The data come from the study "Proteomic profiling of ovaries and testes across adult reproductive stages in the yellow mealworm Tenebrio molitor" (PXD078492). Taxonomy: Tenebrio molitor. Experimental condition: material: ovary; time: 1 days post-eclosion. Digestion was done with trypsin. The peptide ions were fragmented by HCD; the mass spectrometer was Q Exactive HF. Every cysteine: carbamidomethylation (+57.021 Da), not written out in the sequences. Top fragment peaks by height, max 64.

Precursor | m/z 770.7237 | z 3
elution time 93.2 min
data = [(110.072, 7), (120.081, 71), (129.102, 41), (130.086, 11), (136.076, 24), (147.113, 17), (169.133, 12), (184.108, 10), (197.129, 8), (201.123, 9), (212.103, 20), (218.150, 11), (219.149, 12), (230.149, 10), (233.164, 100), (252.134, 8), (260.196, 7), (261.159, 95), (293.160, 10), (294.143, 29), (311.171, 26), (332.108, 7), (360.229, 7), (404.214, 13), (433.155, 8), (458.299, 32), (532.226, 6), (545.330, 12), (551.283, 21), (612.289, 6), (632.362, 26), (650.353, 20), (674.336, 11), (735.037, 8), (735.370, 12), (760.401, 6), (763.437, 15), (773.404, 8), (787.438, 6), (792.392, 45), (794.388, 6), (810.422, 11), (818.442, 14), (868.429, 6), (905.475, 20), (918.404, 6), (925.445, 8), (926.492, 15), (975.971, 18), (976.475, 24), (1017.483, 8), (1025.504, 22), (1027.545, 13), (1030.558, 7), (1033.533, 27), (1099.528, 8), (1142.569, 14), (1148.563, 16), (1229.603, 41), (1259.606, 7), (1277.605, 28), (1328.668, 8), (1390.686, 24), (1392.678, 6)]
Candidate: IFVTDDTKIEDGALCSSPTLK, high, 99%
Theoretical neutral mass: 2309.1461 Da; Mass error: +1.4 ppm; Explained intensity: 55%; Backbone bonds with an ion: 13 of 20; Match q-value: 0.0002; Taxon: Tenebrio molitor; Measured neutral mass: 2309.149 Da; Residues whose order the peaks leave open: I1-F2, T7-K8, I9-E10, G12-A13, L14-C15, P18-T19
Peak labels: {"147.113": "y1+", "260.196": "y2+", "458.299": "y4+", "545.330": "y5+", "632.362": "y6+", "905.475": "y8+", "1033.533": "y10+", "1148.563": "y11+", "1390.686": "y13+", "810.422": "y15++", "925.445": "y17++", "975.971": "y18++", "1025.504": "y19++", "261.159": "b2+", "360.229": "b3+", "129.102": "y1-H2O+", "130.086": "y1-NH3+", "1259.606": "b11-H2O+", "1017.483": "b19-NH3++", "233.164": "a2+", "201.123": "internal VT", "230.149": "internal TK", "332.108": "internal TDD", "433.155": "internal TDDT", "120.081": "Imm-F", "976.475": "y18++ iso1"}
Apparently also in the isolation window: NPVSDTYIVFGEAK, 2+, precursor 770.39. Ions: b2+ 212.103, y2+ 218.150, b3+ 311.171, y4+ 404.214, y5+ 551.283, y6+ 650.353, y7+ 763.437, y8+ 926.492, y9+ 1027.545, y10+ 1142.569, y11+ 1229.603, y12+ 1328.668